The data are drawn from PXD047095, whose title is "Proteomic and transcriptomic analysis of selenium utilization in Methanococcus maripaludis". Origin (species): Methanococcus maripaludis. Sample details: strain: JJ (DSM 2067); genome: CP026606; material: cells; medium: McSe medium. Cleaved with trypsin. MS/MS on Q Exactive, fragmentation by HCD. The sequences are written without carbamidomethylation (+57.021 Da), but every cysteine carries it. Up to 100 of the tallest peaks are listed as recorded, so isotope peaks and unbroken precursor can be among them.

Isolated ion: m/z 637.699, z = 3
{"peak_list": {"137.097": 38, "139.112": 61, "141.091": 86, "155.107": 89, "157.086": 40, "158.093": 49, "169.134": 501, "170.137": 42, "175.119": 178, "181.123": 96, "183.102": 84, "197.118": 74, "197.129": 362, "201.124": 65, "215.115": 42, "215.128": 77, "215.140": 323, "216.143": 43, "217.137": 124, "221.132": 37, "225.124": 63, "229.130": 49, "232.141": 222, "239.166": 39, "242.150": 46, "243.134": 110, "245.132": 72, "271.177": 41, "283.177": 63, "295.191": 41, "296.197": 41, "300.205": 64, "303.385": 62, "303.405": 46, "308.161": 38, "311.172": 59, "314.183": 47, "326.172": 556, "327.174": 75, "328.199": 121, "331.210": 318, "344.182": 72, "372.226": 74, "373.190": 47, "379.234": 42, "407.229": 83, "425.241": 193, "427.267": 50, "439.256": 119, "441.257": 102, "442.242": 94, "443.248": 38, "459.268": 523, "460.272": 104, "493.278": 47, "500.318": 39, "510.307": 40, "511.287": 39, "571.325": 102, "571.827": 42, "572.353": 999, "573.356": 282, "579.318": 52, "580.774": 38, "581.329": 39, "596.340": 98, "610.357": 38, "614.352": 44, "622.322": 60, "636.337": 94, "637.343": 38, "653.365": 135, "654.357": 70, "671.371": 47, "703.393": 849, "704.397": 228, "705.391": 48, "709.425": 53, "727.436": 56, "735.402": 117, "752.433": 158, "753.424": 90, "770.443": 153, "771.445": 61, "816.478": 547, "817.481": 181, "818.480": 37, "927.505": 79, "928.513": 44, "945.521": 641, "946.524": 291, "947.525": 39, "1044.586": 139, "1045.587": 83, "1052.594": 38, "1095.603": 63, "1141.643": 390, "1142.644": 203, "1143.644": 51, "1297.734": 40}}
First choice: EITVK[Carbamyl]GVPVELMLQVGR
Posterior probability: 0.90
Runners-up: nothing close
PTMs: carbamylation on K5; Molecular formula: C84H147N23O25S; Monoisotopic mass: 1910.0659 Da; Explained intensity: 83%; Cleavages seen: 14 of 16; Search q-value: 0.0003; Measured neutral mass: 1910.075 Da
Explained peaks:
- y_1+, 175.119
- y_2+, 232.141
- y_3+, 331.210
- y_4+, 459.268
- y_5+, 572.353
- y_6+, 703.393
- y_7+, 816.478
- y_8+, 945.521
- y_9+, 1044.586
- y_10+, 1141.643
- y_10++, 571.325
- y_12+, 1297.734
- b_2+, 243.134
- b_3+, 344.182
- b_5+, 614.352
- b_6+, 671.371
- b_7+, 770.443
- b_10+, 1095.603
- y_1-NH3+, 158.093
- y_2-NH3+, 215.115
- y_3-NH3+, 314.183
- y_4-H2O+, 441.257
- y_4-NH3+, 442.242
- y_8-H2O+, 927.505
- b_2-H2O+, 225.124
- b_3-H2O+, 326.172
- b_4-H2O+, 425.241
- b_5-H2O+, 596.340
- b_6-H2O+, 653.365
- b_7-H2O+, 752.433
- a_2+, 215.140
- int. VP-CO, 169.134
- int. VP, 197.129
- int. TV, 201.124
- int. LM-CO, 217.137
- int. K[Carbamyl]G, 229.130
- int. LQ, 242.150
- int. LM, 245.132
- int. VK[Carbamyl], 271.177
- int. VPV, 296.197
- int. VK[Carbamyl]G, 328.199
- int. TVK[Carbamyl], 372.226
- int. MLQ, 373.190
- int. VK[Carbamyl]GV, 427.267
- int. PVEL, 439.256
- int. VP-CO isotope, 170.137
- a_2+ isotope, 216.143
- b_3-H2O+ isotope, 327.174
- y_4-NH3+ isotope, 443.248
- y_4+ isotope, 460.272
- y_10++ isotope, 571.827
- y_5+ isotope, 573.356
- y_6+ isotope, 704.397
- b_7+ isotope, 771.445
- y_7+ isotope, 817.481
- y_7+ 2nd isotope, 818.480
- y_8-H2O+ isotope, 928.513
- y_8+ isotope, 946.524
- y_8+ 2nd isotope, 947.525
- y_9+ isotope, 1045.587
- y_10+ isotope, 1142.644
- y_10+ 2nd isotope, 1143.644